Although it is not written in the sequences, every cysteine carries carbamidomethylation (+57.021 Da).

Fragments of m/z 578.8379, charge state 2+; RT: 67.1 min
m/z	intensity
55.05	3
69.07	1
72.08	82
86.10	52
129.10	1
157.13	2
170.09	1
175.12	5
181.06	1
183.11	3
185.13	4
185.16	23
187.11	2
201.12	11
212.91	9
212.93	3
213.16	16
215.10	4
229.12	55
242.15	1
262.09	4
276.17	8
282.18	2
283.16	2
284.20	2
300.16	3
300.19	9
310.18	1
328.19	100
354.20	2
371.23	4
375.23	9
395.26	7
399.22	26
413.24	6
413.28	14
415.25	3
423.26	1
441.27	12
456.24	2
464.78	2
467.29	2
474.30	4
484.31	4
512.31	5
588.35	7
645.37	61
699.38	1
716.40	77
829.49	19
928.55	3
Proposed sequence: IDVIAGNVVTR
P(correct): 99%
Mods: none
Molecular formula: C50H89N15O16
Calculated mass: 1155.6612 Da
Error: +0.1 ppm
Intensity explained: 92%
Bonds covered: 9 of 10
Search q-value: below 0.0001
Observed mass: 1155.661 Da
Peak labels:
m/z 175.12: y1
m/z 276.17: y2
m/z 375.23: y3
m/z 474.30: y4
m/z 588.35: y5
m/z 645.37: y6
m/z 716.40: y7
m/z 829.49: y8
m/z 415.25: y8^2+
m/z 928.55: y9
m/z 464.78: y9^2+
m/z 229.12: b2
m/z 328.19: b3
m/z 441.27: b4
m/z 512.31: b5
m/z 699.38: y7-NH3
m/z 310.18: b3-H2O
m/z 423.26: b4-H2O
m/z 201.12: a2
m/z 300.19: a3
m/z 413.28: a4
m/z 484.31: a5
m/z 157.13: IA-CO internal
m/z 185.13: IA internal
m/z 185.16: VI-CO internal
m/z 187.11: DV-CO internal
m/z 213.16: VI internal
m/z 215.10: DV internal
m/z 242.15: IAG internal
m/z 284.20: VIA internal
m/z 399.22: DVIA internal
m/z 72.08: immonium V
m/z 86.10: immonium L/I

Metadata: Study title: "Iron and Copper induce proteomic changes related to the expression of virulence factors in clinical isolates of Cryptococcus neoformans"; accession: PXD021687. Source organism: Cryptococcus neoformans VNI. Protease for the digest: trypsin. Spectra from Q Exactive HF.